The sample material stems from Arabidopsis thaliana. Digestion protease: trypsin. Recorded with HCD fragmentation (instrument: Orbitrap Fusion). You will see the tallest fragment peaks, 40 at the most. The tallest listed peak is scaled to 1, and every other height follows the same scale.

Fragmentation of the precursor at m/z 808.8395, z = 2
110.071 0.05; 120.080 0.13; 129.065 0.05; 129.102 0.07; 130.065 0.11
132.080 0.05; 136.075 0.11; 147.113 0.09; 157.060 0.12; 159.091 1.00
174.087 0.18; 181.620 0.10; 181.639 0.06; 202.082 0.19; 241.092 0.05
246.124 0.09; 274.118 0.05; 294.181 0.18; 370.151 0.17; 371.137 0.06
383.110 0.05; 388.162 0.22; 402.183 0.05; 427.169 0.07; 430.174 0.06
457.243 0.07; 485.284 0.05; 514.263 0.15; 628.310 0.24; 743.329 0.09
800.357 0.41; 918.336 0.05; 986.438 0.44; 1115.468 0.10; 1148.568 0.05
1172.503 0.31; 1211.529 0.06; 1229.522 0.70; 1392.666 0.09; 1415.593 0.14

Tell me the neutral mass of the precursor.
The neutral mass is 1615.664 Da, from (m/z − 1.00728) × 2.

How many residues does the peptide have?
14 residues.

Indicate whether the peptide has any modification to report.
Nope.

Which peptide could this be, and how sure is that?
- NSWGGEWGDNGYFK, 0.99

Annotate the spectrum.
mz,ion
120.080,immonium F
129.102,y1-H2O
136.075,immonium Y
147.113,y1
159.091,immonium W
174.087,a2
202.082,b2
246.124,internal SW-CO
274.118,internal SW
294.181,y2
370.151,b3-H2O
371.137,b3-NH3
388.162,b3
427.169,b4-H2O
430.174,internal WGGE
457.243,y3
514.263,y4
628.310,y5
743.329,y6
800.357,y7
986.438,y8
1115.468,y9
1172.503,y10
1211.529,y11-H2O
1229.522,y11
1415.593,y12

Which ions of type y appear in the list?
y1, y2, y3, y4, y5, y6, y7, y8, y9, y10, y11 and y12.